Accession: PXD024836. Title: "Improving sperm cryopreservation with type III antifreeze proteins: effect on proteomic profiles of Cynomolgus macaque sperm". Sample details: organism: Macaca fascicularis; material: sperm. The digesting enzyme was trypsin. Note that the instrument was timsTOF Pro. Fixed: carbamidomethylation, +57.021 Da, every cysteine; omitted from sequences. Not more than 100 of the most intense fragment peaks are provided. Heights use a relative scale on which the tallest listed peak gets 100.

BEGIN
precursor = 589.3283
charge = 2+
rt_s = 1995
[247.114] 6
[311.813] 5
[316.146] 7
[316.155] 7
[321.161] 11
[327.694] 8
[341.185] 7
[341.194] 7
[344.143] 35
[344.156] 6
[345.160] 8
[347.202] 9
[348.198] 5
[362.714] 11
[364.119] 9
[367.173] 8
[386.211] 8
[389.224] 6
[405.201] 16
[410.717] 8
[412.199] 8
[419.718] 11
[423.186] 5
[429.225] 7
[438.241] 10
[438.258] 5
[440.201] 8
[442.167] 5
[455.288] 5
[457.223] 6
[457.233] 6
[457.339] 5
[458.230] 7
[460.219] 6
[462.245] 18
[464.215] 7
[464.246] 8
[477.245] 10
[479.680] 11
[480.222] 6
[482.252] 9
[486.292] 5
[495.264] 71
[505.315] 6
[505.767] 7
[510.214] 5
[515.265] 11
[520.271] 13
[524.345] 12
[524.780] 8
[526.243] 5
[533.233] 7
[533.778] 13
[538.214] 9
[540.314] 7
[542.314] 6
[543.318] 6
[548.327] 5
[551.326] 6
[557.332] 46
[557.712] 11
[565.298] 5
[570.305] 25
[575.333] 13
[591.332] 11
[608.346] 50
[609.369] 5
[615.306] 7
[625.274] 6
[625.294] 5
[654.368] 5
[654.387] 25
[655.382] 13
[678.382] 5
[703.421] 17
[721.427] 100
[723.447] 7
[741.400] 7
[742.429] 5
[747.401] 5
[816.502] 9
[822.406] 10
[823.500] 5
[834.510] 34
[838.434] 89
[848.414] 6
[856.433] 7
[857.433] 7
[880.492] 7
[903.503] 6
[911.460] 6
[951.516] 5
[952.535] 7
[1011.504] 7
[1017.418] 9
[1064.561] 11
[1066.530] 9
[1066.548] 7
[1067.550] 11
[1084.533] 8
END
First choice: DDLLLIGPGHK
Match probability: 0.99
Competing matches: none found
Mods: none | Elemental formula: C53H88N14O16 | Calculated monoisotopic mass: 1176.6503 Da | Mass error: -7.0 ppm
Annotated peaks:
| m/z | ion |
|---|---|
| 721.427 | y7 |
| 495.264 | y5 |
| 608.346 | y6 |
| 344.143 | b3 |
| 834.510 | y8 |
| 570.305 | b5 |
| 438.241 | y4 |
| 316.146 | a3 |
| 341.194 | y3 |
| 542.314 | a5 |
| 457.233 | b4 |